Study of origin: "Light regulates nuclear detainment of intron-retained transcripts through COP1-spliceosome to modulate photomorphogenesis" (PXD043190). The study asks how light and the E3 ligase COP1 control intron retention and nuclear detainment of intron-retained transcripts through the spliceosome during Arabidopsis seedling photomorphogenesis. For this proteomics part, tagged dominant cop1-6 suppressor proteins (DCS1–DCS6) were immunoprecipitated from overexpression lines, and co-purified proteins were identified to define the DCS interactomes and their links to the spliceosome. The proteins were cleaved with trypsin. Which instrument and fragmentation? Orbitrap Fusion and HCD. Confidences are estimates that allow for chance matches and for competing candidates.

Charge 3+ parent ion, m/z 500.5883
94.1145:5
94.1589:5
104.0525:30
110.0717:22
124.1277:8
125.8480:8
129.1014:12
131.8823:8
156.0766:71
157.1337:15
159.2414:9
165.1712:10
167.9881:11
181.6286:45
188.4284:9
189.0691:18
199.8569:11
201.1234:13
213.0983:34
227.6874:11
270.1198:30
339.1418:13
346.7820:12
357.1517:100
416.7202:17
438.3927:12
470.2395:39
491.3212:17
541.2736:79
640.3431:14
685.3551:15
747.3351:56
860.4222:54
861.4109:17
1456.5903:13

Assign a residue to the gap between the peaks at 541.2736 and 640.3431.
With a residue mass of 99.0684, valine (V) matches the gap of 99.0695.

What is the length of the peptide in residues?
15 residues long.

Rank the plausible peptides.
MGLSDKDIVALSGGH 99%

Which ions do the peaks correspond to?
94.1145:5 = ?
94.1589:5 = ?
104.0525:30 = imm. M
110.0717:22 = imm. H
124.1277:8 = ?
125.8480:8 = ?
129.1014:12 = ?
131.8823:8 = ?
156.0766:71 = y1
157.1337:15 = ?
159.2414:9 = ?
165.1712:10 = ?
167.9881:11 = ?
181.6286:45 = ?
188.4284:9 = ?
189.0691:18 = b2
199.8569:11 = ?
201.1234:13 = internal LS
213.0983:34 = y2
227.6874:11 = ?
270.1198:30 = y3
339.1418:13 = y4-H2O
346.7820:12 = ?
357.1517:100 = y4
416.7202:17 = ?
438.3927:12 = ?
470.2395:39 = y5
491.3212:17 = ?
541.2736:79 = y6
640.3431:14 = y7
685.3551:15 = ?
747.3351:56 = b7
860.4222:54 = b8
861.4109:17 = ?
1456.5903:13 = ?

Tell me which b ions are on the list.
b2, b7 and b8.

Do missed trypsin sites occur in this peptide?
1, after K6.